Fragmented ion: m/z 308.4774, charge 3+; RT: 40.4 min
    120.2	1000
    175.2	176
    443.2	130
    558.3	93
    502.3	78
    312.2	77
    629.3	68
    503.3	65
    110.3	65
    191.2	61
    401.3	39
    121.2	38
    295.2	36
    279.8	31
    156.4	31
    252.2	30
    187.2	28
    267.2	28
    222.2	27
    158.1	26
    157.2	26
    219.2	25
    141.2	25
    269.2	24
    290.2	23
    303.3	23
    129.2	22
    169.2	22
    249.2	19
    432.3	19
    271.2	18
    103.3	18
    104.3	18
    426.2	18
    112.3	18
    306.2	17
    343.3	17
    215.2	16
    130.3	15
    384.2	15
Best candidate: FFADMHR
Estimated probability: 99%
Modifications: none | Chemical formula: C42H58N12O10S | Monoisotopic mass: 922.4120 Da | Matched intensity: 66% | Backbone bonds with an ion: 5 of 6 | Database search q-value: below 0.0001 | Neutral mass: 922.410 Da | Order taken from the database: none
Fragment assignments: 120.2 (F immonium), 158.1 (y1-NH3+), 175.2 (y1+), 222.2 (y3++), 267.2 (a2+), 279.8 (y4++), 312.2 (y2+), 443.2 (y3+), 558.3 (y4+), 629.3 (y5+)

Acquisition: In terms of species, the sample is from Salmonella phage SPN3US. The sample: material: cells; medium: M9CA medium with glucose. The digest was prepared with trypsin. Measured on Orbitrap Fusion Lumos. Low-resolution MS/MS; allow 0.5 m/z on fragment masses.